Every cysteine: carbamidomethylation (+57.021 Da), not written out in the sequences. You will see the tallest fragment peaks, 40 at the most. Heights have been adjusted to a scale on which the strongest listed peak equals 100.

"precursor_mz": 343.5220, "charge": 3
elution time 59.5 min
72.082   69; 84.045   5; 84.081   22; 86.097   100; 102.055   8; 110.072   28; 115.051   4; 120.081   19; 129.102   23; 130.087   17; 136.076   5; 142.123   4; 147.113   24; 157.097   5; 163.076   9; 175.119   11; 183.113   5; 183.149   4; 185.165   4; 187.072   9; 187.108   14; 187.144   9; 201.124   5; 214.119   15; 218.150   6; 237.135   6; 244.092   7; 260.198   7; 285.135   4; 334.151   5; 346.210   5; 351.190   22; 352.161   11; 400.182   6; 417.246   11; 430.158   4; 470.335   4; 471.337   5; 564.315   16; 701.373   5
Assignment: LDVHFAGAAK
Reliability: near certain, 99%
Chemical formula: C47H73N13O13 | Precursor mass error: -0.9 ppm | Intensity explained: 72% | Bond coverage: 6 of 9 | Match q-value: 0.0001 | Source protein: Filamin-C (Flnc, Q8VHX6) | Species: Mus musculus | Neutral mass: 1027.544 Da | Order not shown by the fragments: L1-V3, G7-A8
Peak labels: imm V (72.082) | imm K-NH3 (84.081) | imm L/I (86.097) | imm H (110.072) | imm F (120.081) | y1-H2O (129.102) | y1-NH3 (130.087) | y1 (147.113) | a2 (201.124) | y2 (218.150) | internal VH (237.135) | internal HF (285.135) | y4 (346.210) | y7^2+ (351.190) | internal DVH (352.161) | y5 (417.246) | y6 (564.315) | y7 (701.373)

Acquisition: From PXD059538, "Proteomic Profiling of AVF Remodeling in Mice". Taxonomy: Mus musculus. The study examines early vascular remodeling after arteriovenous fistula (AVF) creation in mice. Inferior vena cava tissue was collected at postoperative day 7 from AVF and sham-operated male mice and profiled by proteomics to find differentially expressed proteins and pathways. Conditions of this sample: material: inferior vena cava tissue; time: postoperative day 7. Proteolysis was carried out with trypsin. Spectra from Q Exactive HF.